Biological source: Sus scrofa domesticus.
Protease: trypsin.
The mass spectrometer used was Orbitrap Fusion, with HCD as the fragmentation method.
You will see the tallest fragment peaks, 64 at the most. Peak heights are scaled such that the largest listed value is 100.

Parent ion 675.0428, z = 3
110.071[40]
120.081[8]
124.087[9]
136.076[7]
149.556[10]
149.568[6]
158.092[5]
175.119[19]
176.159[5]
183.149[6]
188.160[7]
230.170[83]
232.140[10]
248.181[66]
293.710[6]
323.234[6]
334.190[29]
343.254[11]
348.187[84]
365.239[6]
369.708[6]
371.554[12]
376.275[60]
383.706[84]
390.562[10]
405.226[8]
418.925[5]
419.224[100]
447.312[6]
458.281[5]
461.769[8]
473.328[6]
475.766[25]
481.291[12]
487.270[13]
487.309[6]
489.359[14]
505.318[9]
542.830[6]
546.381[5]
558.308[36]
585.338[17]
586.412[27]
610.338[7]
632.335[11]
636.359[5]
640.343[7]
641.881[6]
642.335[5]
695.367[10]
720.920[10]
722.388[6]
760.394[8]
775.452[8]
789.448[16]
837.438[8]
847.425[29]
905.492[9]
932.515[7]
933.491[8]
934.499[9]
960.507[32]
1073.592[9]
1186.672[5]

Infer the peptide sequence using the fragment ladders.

Converting the precursor at m/z 675.0428 (3+) to neutral mass gives 2022.107 Da.

y fragments, read from the C-terminus, starting with one water and one proton (19.018):
y1 175.119: +156.101 = R
y2 232.140: +57.021 = G
y? 632.335: +400.195 = an open gap
y? 760.394: +128.059 = Q
y? 847.425: +87.031 = S
y? 960.507: +113.082 = L/I
y? 1073.592: +113.085 = L/I
y? 1186.672: +113.080 = L/I
Spacing between the final y ion and MH+: 836.44 = an open gap

b series, read from the N-terminus, starting from a proton (1.007):
b2 487.270: +486.263 = maybe A + W, or C(+57.02) + P, or E + Q, after taking off the terminal +229.16; order not shown
b3 558.308: +71.038 = A
b4 695.367: +137.059 = H
b6 837.438: +142.071 = tentatively A + A

The steps fix [gap 486.263]AH[gap 142.071]LLLSQ[gap 400.195]GR, where a mass stands for residues that they leave open. L = Leu or Ile.

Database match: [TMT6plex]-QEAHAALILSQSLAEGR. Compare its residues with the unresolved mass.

The gap of 486.263 is [TMT6plex]-QE, calculated 486.264.
The gap of 142.071 is AA, calculated 142.074.
The gap of 400.195 is SLAE, calculated 400.196.
Total: 2022.106 Da calculated, 2022.107 Da from the precursor.

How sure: firm, 99%
Fragment ions: 110.071 is imm H; 158.092 is y1-NH3; 175.119 is y1; 230.170 is intact tag; 232.140 is y2; 348.187 is b4 2+; 383.706 is b5 2+; 419.224 is b6 2+; 475.766 is b7 2+; 487.270 is b2; 558.308 is b3; 632.335 is y6; 695.367 is b4; 760.394 is y7; 837.438 is b6; 847.425 is y8; 932.515 is b7-H2O; 933.491 is b7-NH3; 934.499 is b7-NH3 M+1; 960.507 is y9; 1073.592 is y10; 1186.672 is y11